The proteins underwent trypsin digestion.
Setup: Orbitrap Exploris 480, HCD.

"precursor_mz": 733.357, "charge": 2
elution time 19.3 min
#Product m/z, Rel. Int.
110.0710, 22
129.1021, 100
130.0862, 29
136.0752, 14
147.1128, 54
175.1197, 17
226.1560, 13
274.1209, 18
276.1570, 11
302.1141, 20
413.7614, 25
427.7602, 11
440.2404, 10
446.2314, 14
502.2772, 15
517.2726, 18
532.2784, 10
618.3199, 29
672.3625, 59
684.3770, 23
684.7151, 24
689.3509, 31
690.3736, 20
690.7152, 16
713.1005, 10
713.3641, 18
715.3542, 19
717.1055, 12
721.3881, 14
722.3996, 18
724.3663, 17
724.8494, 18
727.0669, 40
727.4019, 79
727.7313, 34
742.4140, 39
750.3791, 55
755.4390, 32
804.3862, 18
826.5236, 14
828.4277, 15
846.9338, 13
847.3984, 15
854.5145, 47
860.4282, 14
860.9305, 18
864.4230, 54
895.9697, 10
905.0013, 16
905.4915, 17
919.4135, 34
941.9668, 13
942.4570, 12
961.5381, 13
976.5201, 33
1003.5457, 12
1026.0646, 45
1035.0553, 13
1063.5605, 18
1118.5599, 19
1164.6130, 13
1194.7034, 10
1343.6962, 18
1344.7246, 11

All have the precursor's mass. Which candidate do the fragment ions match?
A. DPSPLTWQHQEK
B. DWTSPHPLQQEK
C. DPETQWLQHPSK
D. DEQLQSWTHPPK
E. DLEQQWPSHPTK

Candidate B, DWTSPHPLQQEK. Number of matched b and y ions: 2 for A, 9 for B, 1 for C, 1 for D and 1 for E.

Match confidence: 99%
Fragment ions: 147.1128 y1; 276.1570 y2; 532.2784 y4; 742.4140 y6; 440.2404 y7^2; 976.5201 y8; 1063.5605 y9; 1164.6130 y10; 302.1141 b2; 129.1021 y1-H2O; 130.0862 y1-NH3; 274.1209 a2; 724.3663 precursor-H2O^2; 724.8494 precursor-NH3^2; 110.0710 Imm-H